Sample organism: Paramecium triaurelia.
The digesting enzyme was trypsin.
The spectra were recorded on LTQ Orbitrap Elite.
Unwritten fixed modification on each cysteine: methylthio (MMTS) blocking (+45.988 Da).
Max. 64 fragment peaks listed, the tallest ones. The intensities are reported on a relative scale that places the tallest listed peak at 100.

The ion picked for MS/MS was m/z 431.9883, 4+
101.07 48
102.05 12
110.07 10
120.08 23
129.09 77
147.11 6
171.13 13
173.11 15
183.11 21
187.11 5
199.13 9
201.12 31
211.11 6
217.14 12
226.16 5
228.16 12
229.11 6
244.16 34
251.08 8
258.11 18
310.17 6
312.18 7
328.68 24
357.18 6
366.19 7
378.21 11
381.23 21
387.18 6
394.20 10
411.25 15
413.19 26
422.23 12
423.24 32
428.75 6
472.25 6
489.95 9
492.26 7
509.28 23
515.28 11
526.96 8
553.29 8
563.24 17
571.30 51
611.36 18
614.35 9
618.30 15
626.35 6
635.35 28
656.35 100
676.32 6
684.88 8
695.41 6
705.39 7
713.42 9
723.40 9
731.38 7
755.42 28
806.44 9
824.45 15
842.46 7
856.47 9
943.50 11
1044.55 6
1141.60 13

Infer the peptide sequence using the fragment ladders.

Taking the precursor at m/z 431.9883 with its charge of 4+, we get a neutral mass of 1723.924 Da.

Starting from water plus a proton (19.018), the y series reads from the C-terminus:
y1 147.11: +128.09 = K
y2 244.16: +97.05 = P
y3 381.23: +137.07 = H
y4 509.28: +128.05 = Q
y5 656.35: +147.07 = F
y6 755.42: +99.07 = V
y7 856.47: +101.05 = T
y8 943.50: +87.03 = S
y9 1044.55: +101.05 = T
y10 1141.60: +97.05 = P
Delta mass, final y ion to intact peptide (MH+): 583.33 = residues left unassigned

These singly charged ions give only part of the sequence: [583.33]PTSTVFQHPK.

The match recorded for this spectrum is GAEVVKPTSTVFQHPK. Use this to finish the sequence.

GAEVVK accounts for the 583.33 gap (calc. 583.333).
Calculated mass 1723.926 Da; observed 1723.924 Da.

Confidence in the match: high, 99%
Identified fragments: a2 (101.07), imm. H (110.07), imm. F (120.08), y1 (147.11), y2-H2O (226.16), y2 (244.16), b3 (258.11), y5++ (328.68), y6++ (378.21), y3 (381.23), internal-FQH (413.19), y8++ (472.25), y13+++ (489.95), y4-NH3 (492.26), y4 (509.28), y10++ (571.30), y11-H2O++ (626.35), y11++ (635.35), y5 (656.35), y12++ (684.88), y6 (755.42), y7 (856.47), y8 (943.50), y9 (1044.55), y10 (1141.60)